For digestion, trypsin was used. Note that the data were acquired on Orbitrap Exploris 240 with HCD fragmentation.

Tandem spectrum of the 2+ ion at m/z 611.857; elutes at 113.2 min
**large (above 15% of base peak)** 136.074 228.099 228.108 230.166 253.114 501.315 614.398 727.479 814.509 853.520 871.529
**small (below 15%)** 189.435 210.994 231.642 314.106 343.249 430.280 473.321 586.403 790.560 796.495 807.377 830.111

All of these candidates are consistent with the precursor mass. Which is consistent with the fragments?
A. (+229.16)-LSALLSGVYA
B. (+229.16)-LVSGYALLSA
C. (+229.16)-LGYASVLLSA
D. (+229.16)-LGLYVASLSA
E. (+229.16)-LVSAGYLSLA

Candidate A: (+229.16)-LSALLSGVYA.

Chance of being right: 0.99
Assigned peaks: immonium Y 136.074; cleaved tag 230.166; y2 253.114; b1 343.249; b2 430.280; a3 473.321; b3 501.315; a4 586.403; b4 614.398; b5 727.479; b6-H2O 796.495; b6 814.509; b7-H2O 853.520; b7 871.529